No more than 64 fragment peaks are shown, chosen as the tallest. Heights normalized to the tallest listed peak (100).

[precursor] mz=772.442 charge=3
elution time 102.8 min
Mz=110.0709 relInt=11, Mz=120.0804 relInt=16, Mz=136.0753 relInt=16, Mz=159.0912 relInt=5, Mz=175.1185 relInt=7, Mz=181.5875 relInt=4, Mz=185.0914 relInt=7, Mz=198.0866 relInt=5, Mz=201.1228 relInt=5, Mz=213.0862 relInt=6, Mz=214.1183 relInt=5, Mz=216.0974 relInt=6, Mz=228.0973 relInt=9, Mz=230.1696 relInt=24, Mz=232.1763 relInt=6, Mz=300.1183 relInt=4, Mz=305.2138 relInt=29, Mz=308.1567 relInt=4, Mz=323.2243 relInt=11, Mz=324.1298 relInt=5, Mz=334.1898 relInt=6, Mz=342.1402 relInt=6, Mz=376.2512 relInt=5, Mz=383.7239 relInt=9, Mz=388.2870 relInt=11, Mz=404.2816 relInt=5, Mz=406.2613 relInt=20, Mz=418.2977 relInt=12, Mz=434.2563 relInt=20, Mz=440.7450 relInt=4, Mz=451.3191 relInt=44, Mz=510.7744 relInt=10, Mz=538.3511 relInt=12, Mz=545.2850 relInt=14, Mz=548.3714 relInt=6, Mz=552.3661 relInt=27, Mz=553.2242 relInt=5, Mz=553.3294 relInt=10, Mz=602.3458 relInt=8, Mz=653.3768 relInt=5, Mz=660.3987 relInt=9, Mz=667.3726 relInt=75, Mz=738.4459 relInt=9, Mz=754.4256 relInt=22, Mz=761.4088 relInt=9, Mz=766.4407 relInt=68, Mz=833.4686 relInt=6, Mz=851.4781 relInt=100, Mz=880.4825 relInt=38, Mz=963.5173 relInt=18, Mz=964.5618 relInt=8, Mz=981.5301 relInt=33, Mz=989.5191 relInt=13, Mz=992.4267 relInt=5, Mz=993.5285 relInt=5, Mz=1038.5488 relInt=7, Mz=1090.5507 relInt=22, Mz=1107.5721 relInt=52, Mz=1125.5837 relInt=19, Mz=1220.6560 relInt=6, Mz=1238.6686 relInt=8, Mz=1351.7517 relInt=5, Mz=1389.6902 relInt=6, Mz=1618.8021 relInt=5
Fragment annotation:
451.3191: y1 +K[TMTpro]
552.3661: y2 +T
754.4256: y4 +SD
851.4781: y5 +P
964.5618: y6 +L
406.2613: b1 +[TMTpro]-T
553.3294: b2 +F
667.3726: b3 +N
766.4407: b4 +V
880.4825: b5 +N
981.5301: b6 +T
1038.5488: b7 +G
1125.5837: b8 +S
1238.6686: b9 +L
1351.7517: b10 +L
833.4686: y5-H2O
963.5173: b6-H2O
1107.5721: b8-H2O
1220.6560: b9-H2O
738.4459: a4
185.0914: internal PS
198.0866: internal NT-H2O
201.1228: internal SL
214.1183: internal NV
216.0974: internal NT
300.1183: internal PSD
120.0804: immonium F
305.2138: cleaved tag
Best candidate: [TMTpro]-TFNVNTGSLLLPSDTK[TMTpro] - almost certain
Intensity explained: 67%; Cleavages seen: 14 of 15; From protein: X-ray repair cross-complementing protein 6 (Xrcc6, P23475); Protein positions: 300-315; Observed mass: 2314.304 Da; Order not fixed by the main ion series: S13-D14

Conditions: Organism: Mus musculus. Conditions of this sample: material: chondrocytes; extract: total protein (unenriched); fraction: 02. Proteins were subjected to digestion with trypsin. These spectra were measured on Orbitrap Fusion Lumos.